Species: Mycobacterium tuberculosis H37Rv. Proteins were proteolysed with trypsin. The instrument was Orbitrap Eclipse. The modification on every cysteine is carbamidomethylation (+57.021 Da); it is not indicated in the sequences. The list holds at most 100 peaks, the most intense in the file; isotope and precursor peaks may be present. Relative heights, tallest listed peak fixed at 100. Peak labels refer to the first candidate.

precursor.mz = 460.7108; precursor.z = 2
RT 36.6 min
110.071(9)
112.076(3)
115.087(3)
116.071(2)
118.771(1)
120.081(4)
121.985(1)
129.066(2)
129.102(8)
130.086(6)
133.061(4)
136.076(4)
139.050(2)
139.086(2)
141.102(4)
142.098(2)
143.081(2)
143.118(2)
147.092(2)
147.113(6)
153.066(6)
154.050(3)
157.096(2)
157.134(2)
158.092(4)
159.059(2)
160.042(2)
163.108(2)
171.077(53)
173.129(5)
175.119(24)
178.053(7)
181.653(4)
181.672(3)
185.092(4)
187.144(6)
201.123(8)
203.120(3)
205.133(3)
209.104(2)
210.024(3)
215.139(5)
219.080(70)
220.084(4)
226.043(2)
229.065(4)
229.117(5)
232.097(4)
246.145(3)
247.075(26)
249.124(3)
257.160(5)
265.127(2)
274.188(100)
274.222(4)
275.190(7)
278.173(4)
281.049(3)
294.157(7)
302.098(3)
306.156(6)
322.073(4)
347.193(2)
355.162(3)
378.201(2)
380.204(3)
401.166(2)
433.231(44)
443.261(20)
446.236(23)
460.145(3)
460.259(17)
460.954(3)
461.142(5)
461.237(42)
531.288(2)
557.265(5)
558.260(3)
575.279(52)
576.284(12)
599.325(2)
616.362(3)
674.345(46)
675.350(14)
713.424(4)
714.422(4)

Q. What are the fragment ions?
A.
y1	175.119
y2	274.188
y4	446.236
y5	575.279
y6	674.345
b2	247.075
y1-NH3	158.092
y2-NH3	257.160
y5-H2O	557.265
b2-H2O	229.065
a2	219.080
internal VE-CO	201.123
internal VE	229.117
internal EGD	302.098
internal VEGD	401.166
a2 isotope	220.084
y2 isotope	275.190
y5 isotope	576.284
y6 isotope	675.350

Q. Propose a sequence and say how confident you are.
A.
  DMVEGDVR, probability 99%

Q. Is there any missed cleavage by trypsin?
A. Zero.